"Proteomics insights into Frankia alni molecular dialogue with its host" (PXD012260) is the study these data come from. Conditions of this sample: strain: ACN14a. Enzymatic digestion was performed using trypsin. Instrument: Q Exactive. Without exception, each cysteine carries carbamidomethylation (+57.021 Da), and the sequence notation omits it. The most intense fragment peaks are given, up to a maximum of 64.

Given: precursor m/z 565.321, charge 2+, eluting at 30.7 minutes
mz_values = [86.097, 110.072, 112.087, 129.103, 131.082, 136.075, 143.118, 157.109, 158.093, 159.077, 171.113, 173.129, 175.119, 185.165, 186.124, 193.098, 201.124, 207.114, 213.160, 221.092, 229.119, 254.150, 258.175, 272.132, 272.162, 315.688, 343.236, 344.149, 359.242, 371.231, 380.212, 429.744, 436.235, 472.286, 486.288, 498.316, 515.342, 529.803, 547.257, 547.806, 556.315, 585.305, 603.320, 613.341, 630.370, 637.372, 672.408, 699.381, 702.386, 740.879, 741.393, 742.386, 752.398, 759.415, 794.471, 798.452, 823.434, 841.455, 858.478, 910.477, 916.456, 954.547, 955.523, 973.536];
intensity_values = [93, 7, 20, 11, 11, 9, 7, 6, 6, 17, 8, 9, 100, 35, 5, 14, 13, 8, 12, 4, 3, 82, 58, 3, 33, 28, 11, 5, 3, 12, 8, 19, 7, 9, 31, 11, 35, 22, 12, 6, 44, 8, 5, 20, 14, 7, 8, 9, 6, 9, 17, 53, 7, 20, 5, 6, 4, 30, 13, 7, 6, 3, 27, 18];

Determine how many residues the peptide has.
Its length is 10 residues.

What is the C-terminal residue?
Arginine [R].

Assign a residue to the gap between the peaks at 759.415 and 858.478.
Here the gap is 99.063, a match for valine (V) with its residue mass of 99.068.

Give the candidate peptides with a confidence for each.
ASLVEDAIRR
Confidence: 0.99

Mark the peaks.
175.119 y1 +R, 515.342 y4 +AIR, 630.370 y5 +D, 315.688 y5^2+, 759.415 y6 +E, 380.212 y6^2+, 858.478 y7 +V, 429.744 y7^2+, 486.288 y8^2+ +L, 529.803 y9^2+ +S, 159.077 b2 +AS, 272.162 b3 +L, 371.231 b4 +V, 955.523 b9, 157.109 y1-H2O, 158.093 y1-NH3, 498.316 y4-NH3, 613.341 y5-NH3, 742.386 y6-NH3, 841.455 y7-NH3, 954.547 y8-NH3, 254.150 b3-H2O, 131.082 a2, 343.236 a4, 556.315 precursor-H2O^2+, 173.129 internal-SL-CO, 185.165 internal-LV-CO, 201.124 internal-SL, 213.160 internal-LV, 229.119 internal-VE, 344.149 internal-VED, 86.097 immonium L/I, 112.087 immonium R-NH3

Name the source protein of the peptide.
Pyruvate dehydrogenase E1 component (aceE, Q0RFQ0), residues 901 to 910.

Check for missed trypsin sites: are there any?
Cleavage was missed after R9, for a total of 1.